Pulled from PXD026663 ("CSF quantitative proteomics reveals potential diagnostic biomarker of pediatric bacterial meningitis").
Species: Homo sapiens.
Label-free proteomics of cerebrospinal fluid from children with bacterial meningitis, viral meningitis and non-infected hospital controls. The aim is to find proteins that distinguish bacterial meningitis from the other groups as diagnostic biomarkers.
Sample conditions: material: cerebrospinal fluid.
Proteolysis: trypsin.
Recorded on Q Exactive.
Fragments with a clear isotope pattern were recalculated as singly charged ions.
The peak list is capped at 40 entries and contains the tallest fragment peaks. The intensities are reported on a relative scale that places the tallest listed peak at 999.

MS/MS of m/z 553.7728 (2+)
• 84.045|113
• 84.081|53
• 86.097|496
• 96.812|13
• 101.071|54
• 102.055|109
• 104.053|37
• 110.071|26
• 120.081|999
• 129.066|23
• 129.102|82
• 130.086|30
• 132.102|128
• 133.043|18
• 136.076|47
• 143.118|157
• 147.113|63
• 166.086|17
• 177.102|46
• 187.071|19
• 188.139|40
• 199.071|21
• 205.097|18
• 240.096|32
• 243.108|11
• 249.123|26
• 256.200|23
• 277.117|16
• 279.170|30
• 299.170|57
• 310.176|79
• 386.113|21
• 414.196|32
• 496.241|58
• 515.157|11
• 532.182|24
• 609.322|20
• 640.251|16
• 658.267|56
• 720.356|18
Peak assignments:
132.102  y1 +L
279.170  y2 +F
299.170  b2 +(cam)-LQ
414.196  b3 +D
658.267  b5 +ED
640.251  b5-H2O
143.118  a1
177.102  internal GF-CO
205.097  internal GF
84.045  imm E-H2O
86.097  imm L/I
101.071  imm Q
102.055  imm E
120.081  imm F
Possible peptides:
  (cam)-LQDEDLGFL	likely